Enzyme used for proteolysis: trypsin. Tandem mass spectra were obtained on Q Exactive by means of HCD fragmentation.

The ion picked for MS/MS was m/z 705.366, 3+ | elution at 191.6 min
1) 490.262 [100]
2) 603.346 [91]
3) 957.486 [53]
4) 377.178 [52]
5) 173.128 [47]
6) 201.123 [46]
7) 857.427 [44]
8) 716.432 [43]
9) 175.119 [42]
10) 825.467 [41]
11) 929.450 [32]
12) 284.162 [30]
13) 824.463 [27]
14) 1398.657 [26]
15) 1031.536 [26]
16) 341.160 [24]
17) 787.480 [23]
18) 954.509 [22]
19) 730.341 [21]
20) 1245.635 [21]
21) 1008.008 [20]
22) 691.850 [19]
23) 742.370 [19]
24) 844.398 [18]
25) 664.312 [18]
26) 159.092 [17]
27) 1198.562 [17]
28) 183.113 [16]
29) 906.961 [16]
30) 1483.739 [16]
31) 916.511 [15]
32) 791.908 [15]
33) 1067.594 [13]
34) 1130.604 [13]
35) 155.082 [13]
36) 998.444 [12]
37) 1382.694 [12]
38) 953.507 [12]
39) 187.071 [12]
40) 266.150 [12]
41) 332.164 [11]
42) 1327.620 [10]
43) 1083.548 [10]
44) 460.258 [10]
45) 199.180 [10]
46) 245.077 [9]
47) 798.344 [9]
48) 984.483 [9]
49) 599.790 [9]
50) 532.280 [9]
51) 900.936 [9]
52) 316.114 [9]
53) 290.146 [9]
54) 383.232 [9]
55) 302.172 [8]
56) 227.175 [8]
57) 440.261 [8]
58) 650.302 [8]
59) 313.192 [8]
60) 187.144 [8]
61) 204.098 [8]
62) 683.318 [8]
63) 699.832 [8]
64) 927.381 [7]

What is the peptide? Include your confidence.
VTALM[Oxidation]VTHDVDEALLLSDR
Certainty: 99%

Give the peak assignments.
a2+ = 173.128; y1+ = 175.119; b2-H2O+ = 183.113; LL-CO internal = 199.180; b2+ = 201.123; LL internal = 227.175; DE internal = 245.077; y2+ = 290.146; DEA internal = 316.114; ALM[Oxidation] internal = 332.164; y3+ = 377.178; y4+ = 490.262; b5+ = 532.280; b11++ = 599.790; y5+ = 603.346; b12++ = 664.312; y12++ = 691.850; b13++ = 699.832; y6+ = 716.432; y13++ = 742.370; y14++ = 791.908; y8+ = 916.511; y17++ = 957.486; b9+ = 984.483; y18++ = 1008.008; y9+ = 1031.536; b10+ = 1083.548; y10+ = 1130.604; y11+ = 1245.635; b12+ = 1327.620; y12+ = 1382.694; b13+ = 1398.657; y13+ = 1483.739

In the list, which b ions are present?
b2, b5, b9, b10, b11, b12 and b13.

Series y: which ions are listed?
y1, y2, y3, y4, y5, y6, y8, y9, y10, y11, y12, y13, y14, y17 and y18.

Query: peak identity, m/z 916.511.
The signal at m/z 916.511 corresponds to y8+, namely the last 8 residues (EALLLSDR), charge 1+.